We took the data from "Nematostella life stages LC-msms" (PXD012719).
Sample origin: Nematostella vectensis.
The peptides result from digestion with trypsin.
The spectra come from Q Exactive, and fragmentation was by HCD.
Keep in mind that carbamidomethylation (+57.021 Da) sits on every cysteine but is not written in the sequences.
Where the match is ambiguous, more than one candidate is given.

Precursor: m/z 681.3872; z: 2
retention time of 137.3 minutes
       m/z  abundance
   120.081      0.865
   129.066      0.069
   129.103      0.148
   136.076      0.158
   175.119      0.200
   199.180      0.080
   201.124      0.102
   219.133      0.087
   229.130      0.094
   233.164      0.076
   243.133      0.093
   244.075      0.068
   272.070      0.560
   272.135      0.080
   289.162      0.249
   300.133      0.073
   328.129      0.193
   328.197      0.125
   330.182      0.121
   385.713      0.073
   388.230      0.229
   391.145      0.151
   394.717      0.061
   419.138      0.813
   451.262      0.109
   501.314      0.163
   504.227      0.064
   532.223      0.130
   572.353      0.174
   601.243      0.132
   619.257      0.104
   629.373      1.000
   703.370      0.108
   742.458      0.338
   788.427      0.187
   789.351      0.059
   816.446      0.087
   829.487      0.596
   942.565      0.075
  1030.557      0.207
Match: [+43.0058]-GKVPVTYLELLS
Confidence in the match: 0.35
Other candidates: something else [0.65]
Fragment ions:
136.08  imm. Y
201.12  y2-H2O
219.13  y2
229.13  b2
328.20  b3
385.71  b7-H2O^2
394.72  b7^2
451.26  b8^2
788.43  b7
1030.56  b9